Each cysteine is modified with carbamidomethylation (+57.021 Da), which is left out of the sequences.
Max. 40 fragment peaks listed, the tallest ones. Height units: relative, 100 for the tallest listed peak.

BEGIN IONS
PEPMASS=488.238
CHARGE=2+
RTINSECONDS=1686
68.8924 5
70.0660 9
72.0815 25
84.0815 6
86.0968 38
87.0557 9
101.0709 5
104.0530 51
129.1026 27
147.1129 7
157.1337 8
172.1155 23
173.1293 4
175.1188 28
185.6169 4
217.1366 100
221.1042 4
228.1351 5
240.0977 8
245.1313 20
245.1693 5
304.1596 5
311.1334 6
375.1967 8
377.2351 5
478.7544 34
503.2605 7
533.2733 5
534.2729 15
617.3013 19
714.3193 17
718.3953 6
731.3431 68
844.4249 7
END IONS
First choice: MLNNQAER
Conf.: 0.99
Other contenders: none found
Modifications: none; Elemental formula: C38H66N14O14S; Theoretical neutral mass: 974.4604 Da; Intensity explained: 65%; Backbone bonds with an ion: 7 of 7; Taxon: Pseudomonas aeruginosa; Precursor neutral mass: 974.461 Da
Explained peaks:
217.14 a2
731.34 y6
104.05 immonium M
86.10 immonium L/I
175.12 y1
245.13 b2
617.30 y5
714.32 y6-NH3
87.06 immonium N
375.20 y3
844.42 y7
503.26 y4
101.07 immonium Q
228.14 int(LN)
304.16 y2

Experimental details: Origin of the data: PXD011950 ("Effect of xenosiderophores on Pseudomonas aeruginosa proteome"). Species of origin: Pseudomonas aeruginosa PAO1. The protein sample was treated with trypsin for digestion. Recorded on Q Exactive.